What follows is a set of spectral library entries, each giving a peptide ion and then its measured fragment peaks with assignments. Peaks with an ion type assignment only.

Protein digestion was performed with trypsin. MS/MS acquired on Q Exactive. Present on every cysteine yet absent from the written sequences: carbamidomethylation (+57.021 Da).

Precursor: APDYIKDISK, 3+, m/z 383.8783
1078.579,187 (y9)
981.528,123 (y8)
866.500,72 (y7)
732.356,30 (PDYIKD internal)
703.439,163 (y6)
590.352,328 (y5)
572.339,59 (y5-18)
520.277,125 (DYIK internal)
489.236,24 (PDYI internal)
462.257,340 (y4)
444.246,67 (y4-18)
433.754,18 (y7^2+)
376.151,472 (PDY internal)
357.215,172 (IKD internal)
347.229,188 (y3)
329.218,33 (y3-18)
316.151,18 (DIS internal)
284.125,19 (b3)
234.145,456 (y2)
217.118,18 (y2-17)
216.134,122 (y2-18)
169.098,37 (b2)
147.113,291 (y1)
141.103,156 (a2)
136.076,429 (imm. Y)
130.087,309 (y1-17)
129.103,1000 (y1-18)
Posterior probability: 99%